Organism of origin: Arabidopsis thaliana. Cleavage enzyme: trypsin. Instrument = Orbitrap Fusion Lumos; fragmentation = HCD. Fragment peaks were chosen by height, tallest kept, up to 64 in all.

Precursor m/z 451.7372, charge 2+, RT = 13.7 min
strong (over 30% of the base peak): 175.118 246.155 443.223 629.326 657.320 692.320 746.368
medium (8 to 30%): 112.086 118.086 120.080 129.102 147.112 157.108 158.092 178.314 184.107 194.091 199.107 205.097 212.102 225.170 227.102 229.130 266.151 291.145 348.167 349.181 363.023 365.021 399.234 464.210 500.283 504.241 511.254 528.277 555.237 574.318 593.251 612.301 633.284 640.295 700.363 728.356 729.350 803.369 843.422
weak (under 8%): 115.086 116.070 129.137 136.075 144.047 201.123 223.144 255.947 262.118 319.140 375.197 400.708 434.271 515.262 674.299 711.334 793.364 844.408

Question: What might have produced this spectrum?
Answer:
* RLEEEAR (secure, 99%)

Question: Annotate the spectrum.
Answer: y2 (246.155) | parent-17^2 (443.223) | b5 (657.320) | y1 (175.118) | y6 (746.368) | a5 (629.326) | b4 (528.277) | y1-17 (158.092) | a6 (700.363) | b5-17 (640.295) | b6 (728.356) | y5 (633.284) | b3 (399.234) | y4 (504.241) | imm(R-17) (112.086) | y2-17 (229.130) | y1-18 (157.108) | b4-17 (511.254) | a4 (500.283) | y3 (375.197) | b6-17 (711.334)

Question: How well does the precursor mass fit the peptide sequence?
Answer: The calculated m/z equals 451.7381; accordingly, the error equals -2.1 ppm.

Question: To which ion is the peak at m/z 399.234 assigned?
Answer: For m/z 399.234, the assignment is b3: the first 3 residues (RLE), charge 1+.

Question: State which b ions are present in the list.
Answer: b3, b4, b5 and b6.